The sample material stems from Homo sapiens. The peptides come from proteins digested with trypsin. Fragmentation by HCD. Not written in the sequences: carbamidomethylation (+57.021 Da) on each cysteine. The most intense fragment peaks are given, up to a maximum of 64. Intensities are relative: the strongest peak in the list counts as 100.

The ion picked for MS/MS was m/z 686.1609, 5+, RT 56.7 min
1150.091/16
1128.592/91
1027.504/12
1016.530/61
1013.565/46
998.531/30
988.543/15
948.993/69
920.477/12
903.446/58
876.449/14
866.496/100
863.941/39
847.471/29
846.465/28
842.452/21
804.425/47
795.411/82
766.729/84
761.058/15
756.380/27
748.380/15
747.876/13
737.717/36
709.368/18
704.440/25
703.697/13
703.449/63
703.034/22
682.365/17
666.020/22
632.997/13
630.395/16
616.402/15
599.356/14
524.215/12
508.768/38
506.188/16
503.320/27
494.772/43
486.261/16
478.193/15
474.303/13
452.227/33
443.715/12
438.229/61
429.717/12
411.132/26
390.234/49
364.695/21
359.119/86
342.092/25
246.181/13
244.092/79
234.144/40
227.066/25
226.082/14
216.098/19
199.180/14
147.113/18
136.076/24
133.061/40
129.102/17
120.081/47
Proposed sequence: GPGPRQYFLLSSQVGLHPEYREDLEALQVK [0.90]
Precursor mass error: -1.5 ppm; Share of listed intensity explained: 40%; Organism: Homo sapiens; Neutral mass: 3425.768 Da; Stretches of unproven order: G1-Y7, S12-Q13, P18-E19, Y20-Q28
Peak labels: imm(F) (120.081) | y(1)-H2O (129.102) | imm(Y) (136.076) | y(1) (147.113) | y(2) (246.181) | b(8)-NH3++ (443.715) | b(8)++ (452.227) | b(9)++ (508.768) | y(16)+++ (632.997) | y(17)+++ (666.020) | y(11)++ (682.365) | y(19)+++ (737.717) | b(7) (756.380) | y(20)+++ (766.729) | y(13)++ (795.411) | y(21)+++ (804.425) | b(16)-NH3++ (842.452) | y(14)++ (863.941) | b(8) (903.446) | y(15)++ (920.477) | y(16)++ (948.993) | y(17)++ (998.531) | b(9) (1016.530)